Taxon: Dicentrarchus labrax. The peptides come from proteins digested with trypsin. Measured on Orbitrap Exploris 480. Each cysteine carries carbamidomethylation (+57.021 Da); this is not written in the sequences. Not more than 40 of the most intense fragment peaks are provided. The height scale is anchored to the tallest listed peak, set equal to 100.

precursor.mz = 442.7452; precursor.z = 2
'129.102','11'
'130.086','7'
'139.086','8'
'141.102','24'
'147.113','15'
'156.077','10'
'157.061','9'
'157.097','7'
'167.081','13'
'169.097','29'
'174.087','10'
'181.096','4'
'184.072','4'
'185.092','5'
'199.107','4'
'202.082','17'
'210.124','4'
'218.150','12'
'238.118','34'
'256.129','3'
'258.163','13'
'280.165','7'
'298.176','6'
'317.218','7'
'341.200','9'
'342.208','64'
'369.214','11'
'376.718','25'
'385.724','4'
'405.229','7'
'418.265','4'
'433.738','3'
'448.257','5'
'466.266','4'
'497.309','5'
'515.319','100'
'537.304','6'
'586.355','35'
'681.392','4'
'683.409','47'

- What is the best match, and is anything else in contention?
  1) GGSPAPTVAK (confidence 0.99)

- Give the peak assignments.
  515.319 y5, 342.208 y7++, 683.409 y7, 586.355 y6, 238.118 internal SPA-H2O, 169.097 internal PA, 376.718 y8-H2O++, 141.102 internal PA-CO, 202.082 b3, 147.113 y1, 167.081 internal SP-H2O, 258.163 y5++, 218.150 y2, 129.102 y1-H2O, 369.214 internal APTV, 174.087 a3, 130.086 y1-NH3, 280.165 internal PTV-H2O, 317.218 y3, 157.097 internal SP-CO, 405.229 y9-H2O++, 298.176 internal PTV, 537.304 internal PAPTVA, 185.092 internal SP, 497.309 y5-H2O, 466.266 internal PAPTV, 385.724 y8++, 184.072 b3-H2O, 418.265 y4, 199.107 internal PT, 181.096 internal PT-H2O, 256.129 internal SPA, 433.738 precursor-H2O++

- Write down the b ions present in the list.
  b3.

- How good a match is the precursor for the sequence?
  Taking 442.7454 as the calculated m/z, the error equals -0.5 ppm.

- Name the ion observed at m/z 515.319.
  The ion y5 accounts for m/z 515.319: the last 5 residues (PTVAK), charge 1+.

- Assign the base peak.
  Identity of m/z 515.319: y5 - the last 5 residues (PTVAK), charge 1+.